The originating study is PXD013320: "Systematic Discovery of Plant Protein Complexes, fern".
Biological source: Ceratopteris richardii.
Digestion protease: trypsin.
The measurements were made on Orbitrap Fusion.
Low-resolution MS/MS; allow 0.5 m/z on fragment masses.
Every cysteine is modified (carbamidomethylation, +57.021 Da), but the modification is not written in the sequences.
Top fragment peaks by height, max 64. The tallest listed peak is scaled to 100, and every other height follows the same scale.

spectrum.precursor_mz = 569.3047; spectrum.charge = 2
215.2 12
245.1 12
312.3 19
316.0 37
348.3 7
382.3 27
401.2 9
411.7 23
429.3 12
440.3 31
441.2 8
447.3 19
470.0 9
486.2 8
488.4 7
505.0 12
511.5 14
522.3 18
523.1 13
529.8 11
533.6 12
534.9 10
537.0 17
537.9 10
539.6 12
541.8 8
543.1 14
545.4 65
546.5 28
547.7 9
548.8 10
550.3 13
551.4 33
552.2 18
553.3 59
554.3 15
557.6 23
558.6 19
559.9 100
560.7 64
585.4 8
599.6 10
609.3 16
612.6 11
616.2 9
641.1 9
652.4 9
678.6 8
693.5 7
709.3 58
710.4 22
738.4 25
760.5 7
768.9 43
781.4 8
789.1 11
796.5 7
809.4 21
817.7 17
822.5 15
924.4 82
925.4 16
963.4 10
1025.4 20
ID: DEALGVLGAHR
Reliability: 0.99
Formula: C48H80N16O16
Calculated mass: 1136.5938 Da
Error: +0.9 ppm
Intensity explained: 36%
Backbone bonds with an ion: 8 of 10
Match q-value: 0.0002
Observed mass: 1136.595 Da
Order taken from the database: D1-E2, G8-A9
Fragment annotation:
312.3  y_2
440.3  y_4
553.3  y_5
652.4  y_6
709.3  y_7
822.5  y_8
411.7  y_8++
447.3  y_9++
245.1  b_2
316.0  b_3
429.3  b_4
486.2  b_5
585.4  b_6
963.4  b_10
401.2  a_4
559.9  prec-H2O++
441.2  y_4 iso1
554.3  y_5 iso1
710.4  y_7 iso1